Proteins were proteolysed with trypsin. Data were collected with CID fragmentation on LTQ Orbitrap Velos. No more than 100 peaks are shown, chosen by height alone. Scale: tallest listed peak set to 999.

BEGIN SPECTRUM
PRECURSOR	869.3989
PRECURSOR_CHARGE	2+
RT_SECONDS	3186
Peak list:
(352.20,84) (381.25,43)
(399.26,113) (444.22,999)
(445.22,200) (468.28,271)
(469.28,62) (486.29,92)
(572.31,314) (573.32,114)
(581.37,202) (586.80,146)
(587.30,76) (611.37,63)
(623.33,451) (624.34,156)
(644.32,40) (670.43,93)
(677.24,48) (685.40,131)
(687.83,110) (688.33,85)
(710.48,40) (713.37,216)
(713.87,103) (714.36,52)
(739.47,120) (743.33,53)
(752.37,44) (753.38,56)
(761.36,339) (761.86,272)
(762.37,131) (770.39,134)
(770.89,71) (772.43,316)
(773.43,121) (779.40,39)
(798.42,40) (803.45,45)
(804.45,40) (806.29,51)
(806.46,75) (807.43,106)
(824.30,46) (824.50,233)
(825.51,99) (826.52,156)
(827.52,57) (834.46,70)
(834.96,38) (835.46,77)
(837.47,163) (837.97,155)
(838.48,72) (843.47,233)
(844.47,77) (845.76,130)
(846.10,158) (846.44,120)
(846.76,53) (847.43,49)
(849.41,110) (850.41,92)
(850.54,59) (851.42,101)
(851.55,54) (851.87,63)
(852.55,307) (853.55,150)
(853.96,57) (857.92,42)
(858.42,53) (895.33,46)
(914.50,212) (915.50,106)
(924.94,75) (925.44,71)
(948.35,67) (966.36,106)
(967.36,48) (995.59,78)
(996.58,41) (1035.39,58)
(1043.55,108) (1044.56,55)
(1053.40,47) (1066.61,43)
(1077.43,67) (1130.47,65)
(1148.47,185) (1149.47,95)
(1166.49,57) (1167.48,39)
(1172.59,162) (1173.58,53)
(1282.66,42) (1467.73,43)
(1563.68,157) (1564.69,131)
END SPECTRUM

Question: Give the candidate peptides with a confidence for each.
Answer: SEFSDEEAASLKPGDR, very strong

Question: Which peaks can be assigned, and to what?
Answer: {"444.22": "y4", "445.22": "y4 iso1", "572.31": "y5", "573.32": "y5 iso1", "586.80": "y11++", "587.30": "y11++ iso1", "644.32": "y12++", "677.24": "b6-H2O", "685.40": "y6", "687.83": "y13++", "688.33": "y13++ iso1", "761.36": "y14++", "761.86": "y14++ iso1", "762.37": "y14++ iso2", "772.43": "y7", "773.43": "y7 iso1", "806.29": "b7-H2O", "824.30": "b7", "843.47": "y8", "844.47": "y8 iso1", "895.33": "b8", "914.50": "y9", "915.50": "y9 iso1", "948.35": "b9-H2O", "966.36": "b9", "967.36": "b9 iso1", "1035.39": "b10-H2O", "1043.55": "y10", "1044.56": "y10 iso1", "1053.40": "b10", "1148.47": "b11-H2O", "1149.47": "b11-H2O iso1", "1166.49": "b11", "1167.48": "b11 iso1", "1172.59": "y11", "1563.68": "b15", "1564.69": "b15 iso1"}

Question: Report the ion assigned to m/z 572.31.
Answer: m/z 572.31 = y5; the last 5 residues (KPGDR), charge 1+.

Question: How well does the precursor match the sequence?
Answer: Error in ppm: -1.2 (calculated m/z 869.3999).

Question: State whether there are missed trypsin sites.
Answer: No.